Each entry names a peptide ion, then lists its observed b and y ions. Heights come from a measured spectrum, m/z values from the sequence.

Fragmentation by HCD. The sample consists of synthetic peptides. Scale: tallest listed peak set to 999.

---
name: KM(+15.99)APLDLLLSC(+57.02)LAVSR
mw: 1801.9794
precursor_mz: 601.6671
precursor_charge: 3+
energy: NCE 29
Mz: [175.119,262.151,336.673,347.175,353.189,361.219,393.215,396.705,432.257,449.757,453.247,506.299,509.789,545.341,549.815,557.312,629.830,672.339,686.372,705.371,785.423,792.403,898.507,905.487,1011.591,1018.571,1098.623,1258.653]
height: [60,160,40,30,70,220,160,60,420,200,60,100,10,320,60,30,20,350,10,400,769,999,539,490,60,50,20,10]
ion: ["y1","y2","b6 2+","b3","y6 2+","y3","b7 2+","y7 2+","y4","b8 2+","y8 2+","b9 2+","y9 2+","y5","b10 2+","b5","b11 2+","b6","b12 2+","y6","b7","y7","b8","y8","b9","y9","b10","b11"]

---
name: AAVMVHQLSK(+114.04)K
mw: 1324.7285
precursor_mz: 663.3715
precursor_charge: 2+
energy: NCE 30
Mz: [143.081,147.113,242.150,373.190,389.251,427.746,472.259,476.283,477.280,542.800,589.367,592.334,609.318,627.853,717.425,737.376,850.460,854.484,937.492,953.553,1084.593,1179.630,1183.662]
height: [110,130,609,420,130,310,130,250,190,410,250,460,210,170,320,170,180,999,70,400,360,70,60]
ion: ["b2","y1","b3","b4","y2","y6 2+","b5","y3","y7 2+","y8 2+","y4","y9 2+","b6","y10 2+","y5","b7","b8","y6","b9","y7","y8","b10","y9"]

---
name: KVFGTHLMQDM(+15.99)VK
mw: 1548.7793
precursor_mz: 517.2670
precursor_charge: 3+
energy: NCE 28
Mz: [147.113,228.171,246.181,335.687,392.229,393.217,440.717,457.749,508.244,509.246,521.779,533.308,559.770,579.292,588.281,636.302,652.810,661.815,670.367,702.344,711.349,767.343,783.451,880.427,1017.486]
height: [140,60,30,160,90,50,10,40,60,100,10,30,50,70,140,160,140,999,170,70,689,310,20,130,10]
ion: ["y1","b2","y2","b6 2+","b7 2+","y3","y7 2+","b8 2+","y4","y8 2+","b9 2+","b5","y9 2+","b10 2+","y10 2+","y5","b11 2+","y11 2+","b6","b12 2+","y12 2+","y6","b7","y7","y8"]

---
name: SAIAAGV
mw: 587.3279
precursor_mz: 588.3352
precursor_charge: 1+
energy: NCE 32
Mz: [118.086,159.076,175.108,246.145,272.160,317.182,343.198,414.235,430.266,471.256]
height: [40,120,330,150,999,180,629,200,60,70]
ion: ["y1","b2","y2","y3","b3","y4","b4","b5","y5","b6"]

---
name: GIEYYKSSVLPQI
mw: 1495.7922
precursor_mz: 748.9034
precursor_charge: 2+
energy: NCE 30
Mz: [171.113,260.160,300.155,357.213,463.219,470.297,626.282,754.377,871.525,928.441,1027.510,1034.588,1140.594,1197.651,1365.705]
height: [70,90,80,999,60,80,50,40,30,30,80,30,210,30,10]
ion: ["b2","y2","b3","y3","b4","y4","b5","b6","y8","b8","b9","y9","b10","y10","b12"]

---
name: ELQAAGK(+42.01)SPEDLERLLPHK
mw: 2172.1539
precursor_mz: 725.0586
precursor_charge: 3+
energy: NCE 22
Mz: [243.134,371.193,513.267,673.875,717.391,802.444,830.954,866.473,901.992,966.021]
height: [60,180,100,100,430,220,999,500,649,170]
ion: ["b2","b3","b5","y11 2+","y12 2+","y13 2+","y14 2+","y15 2+","y16 2+","y17 2+"]

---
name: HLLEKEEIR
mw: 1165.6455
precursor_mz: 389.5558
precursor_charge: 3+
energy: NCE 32
Mz: [175.119,251.150,288.203,311.190,337.695,364.234,375.711,402.217,417.246,440.232,458.759,493.277,515.301,546.288,621.372,674.383,803.426,916.510]
height: [639,999,549,10,110,320,60,50,739,20,100,220,60,969,20,240,180,30]
ion: ["y1","b2","y2","b5 2+","y5 2+","b3","b6 2+","y6 2+","y3","b7 2+","y7 2+","b4","y8 2+","y4","b5","y5","y6","y7"]

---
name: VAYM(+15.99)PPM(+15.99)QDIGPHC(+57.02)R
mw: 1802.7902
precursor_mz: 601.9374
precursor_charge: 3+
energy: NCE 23
Mz: [171.113,285.134,313.645,334.176,370.187,481.212,569.261,613.774,626.283,662.300,735.818,739.367,817.350,852.868,1065.438]
height: [40,10,10,80,60,150,50,60,40,999,120,20,100,50,20]
ion: ["b2","y4 2+","y5 2+","b3","y6 2+","b4","y4","y10 2+","y5","y11 2+","y12 2+","y6","y13 2+","y14 2+","b9"]

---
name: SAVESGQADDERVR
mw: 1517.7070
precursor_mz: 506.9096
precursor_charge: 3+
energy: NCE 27
Mz: [159.076,175.119,258.145,280.169,337.683,387.187,430.715,494.744,523.255,559.331,566.771,631.292,674.358,680.826,716.345]
height: [190,10,80,30,20,20,20,20,160,20,739,999,10,669,30]
ion: ["b2","y1","b3","y4 2+","y5 2+","b4","y7 2+","y8 2+","y9 2+","y4","y10 2+","y11 2+","y5","y12 2+","y13 2+"]